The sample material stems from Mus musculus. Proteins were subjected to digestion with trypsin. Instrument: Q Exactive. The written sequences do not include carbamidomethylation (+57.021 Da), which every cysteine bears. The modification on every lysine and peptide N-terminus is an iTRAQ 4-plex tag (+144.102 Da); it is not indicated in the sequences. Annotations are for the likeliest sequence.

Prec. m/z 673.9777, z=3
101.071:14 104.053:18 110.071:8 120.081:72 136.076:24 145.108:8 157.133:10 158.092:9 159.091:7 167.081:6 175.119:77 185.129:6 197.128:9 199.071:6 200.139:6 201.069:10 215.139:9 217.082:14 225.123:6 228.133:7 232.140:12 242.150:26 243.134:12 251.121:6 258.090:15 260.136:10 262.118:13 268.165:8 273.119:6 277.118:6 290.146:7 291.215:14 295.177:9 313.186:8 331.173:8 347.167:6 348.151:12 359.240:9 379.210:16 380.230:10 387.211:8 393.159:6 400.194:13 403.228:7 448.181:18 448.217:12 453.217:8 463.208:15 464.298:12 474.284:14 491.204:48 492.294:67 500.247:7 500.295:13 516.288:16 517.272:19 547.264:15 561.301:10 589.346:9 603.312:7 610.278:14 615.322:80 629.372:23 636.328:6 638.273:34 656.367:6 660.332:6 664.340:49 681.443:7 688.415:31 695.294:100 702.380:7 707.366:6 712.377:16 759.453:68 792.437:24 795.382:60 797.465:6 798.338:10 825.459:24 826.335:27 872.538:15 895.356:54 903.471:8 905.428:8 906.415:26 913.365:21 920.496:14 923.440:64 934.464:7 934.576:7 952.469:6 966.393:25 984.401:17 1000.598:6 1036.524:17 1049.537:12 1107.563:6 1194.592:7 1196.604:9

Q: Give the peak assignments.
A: y1 = 175.12, y2 = 290.15, y3 = 403.23, y4 = 517.27, y5 = 664.34, y6 = 795.38, y7 = 923.44, y8 = 1036.52, y9 = 1107.56, y10 = 1194.59, b1 = 260.14, b2 = 331.17, b3 = 491.20, b4 = 638.27, b5 = 695.29, b6 = 826.34, b7 = 913.37, b8 = 984.40, y1-NH3 = 158.09, y2-NH3 = 273.12, y4-NH3 = 500.25, y7-H2O = 905.43, y7-NH3 = 906.42, y7-H2O^2 = 453.22, b7-H2O = 895.36, b8-H2O = 966.39, a1 = 232.14, a3 = 463.21, a4 = 610.28, a6 = 798.34, internal AI-CO = 157.13, internal AI = 185.13, internal NL-CO = 200.14, internal NL = 228.13, internal IQ = 242.15, internal FN = 262.12, internal AIQ = 313.19, internal MFN = 393.16, Q immonium = 101.07, M immonium = 104.05, F immonium = 120.08, whole tag = 145.11

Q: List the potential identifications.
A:
- DACFGMSAIQMFNLDR - 0.99